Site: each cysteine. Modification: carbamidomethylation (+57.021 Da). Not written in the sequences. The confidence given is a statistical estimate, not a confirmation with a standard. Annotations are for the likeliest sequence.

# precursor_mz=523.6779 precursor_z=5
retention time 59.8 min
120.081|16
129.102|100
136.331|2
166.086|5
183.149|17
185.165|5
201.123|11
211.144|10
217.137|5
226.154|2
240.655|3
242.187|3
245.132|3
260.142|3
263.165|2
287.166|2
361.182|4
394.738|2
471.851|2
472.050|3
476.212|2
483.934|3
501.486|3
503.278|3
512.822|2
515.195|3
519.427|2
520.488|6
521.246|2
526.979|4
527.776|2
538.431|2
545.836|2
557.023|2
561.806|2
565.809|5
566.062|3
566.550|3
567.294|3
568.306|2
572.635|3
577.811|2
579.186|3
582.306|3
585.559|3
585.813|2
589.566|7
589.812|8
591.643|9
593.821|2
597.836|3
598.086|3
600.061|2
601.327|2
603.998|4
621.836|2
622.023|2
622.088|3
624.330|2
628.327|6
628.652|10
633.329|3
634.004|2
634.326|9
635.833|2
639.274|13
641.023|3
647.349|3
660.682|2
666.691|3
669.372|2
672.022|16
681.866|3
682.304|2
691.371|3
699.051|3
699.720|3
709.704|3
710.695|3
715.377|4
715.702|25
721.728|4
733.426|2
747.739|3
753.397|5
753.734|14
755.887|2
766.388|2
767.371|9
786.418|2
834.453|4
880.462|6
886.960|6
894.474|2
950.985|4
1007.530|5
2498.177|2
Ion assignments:
m/z 260.14: b2
m/z 361.18: y3
m/z 471.85: y20(5+)
m/z 472.05: y20(5+) M+1
m/z 476.21: y4
m/z 483.93: y12(3+)
m/z 572.64: y14(3+)
m/z 591.64: y15(3+)
m/z 601.33: b5
m/z 634.33: y16(3+)
m/z 639.27: y5
m/z 647.35: y11(2+)
m/z 672.02: y17(3+)
m/z 715.70: y18(3+)
m/z 767.37: y6
m/z 880.46: y7
m/z 886.96: y15(2+)
m/z 950.99: y16(2+)
m/z 1007.53: y17(2+)
Best hit: MKPLMLQGHERAITQIKYN(deam)REG 98%
Mods: deamidation on N19; Elemental formula: C113H188N34O33S2; Calculated monoisotopic mass: 2613.3519 Da; Mass error: +0.4 ppm; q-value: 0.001; Protein: Eukaryotic translation initiation factor 3 subunit I (LOC113494477, A0A7E5VK21); Position in protein: 1-22; Stretches of unproven order: M1-K2, P3-L4, H9-E10, A12-Q15, R20-G22

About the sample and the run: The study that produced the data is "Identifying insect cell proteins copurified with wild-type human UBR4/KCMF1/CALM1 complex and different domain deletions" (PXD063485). Sample from Trichoplusia ni. The proteins had been digested by Asp-N. Note that the data were acquired on Orbitrap Exploris 480 with HCD fragmentation.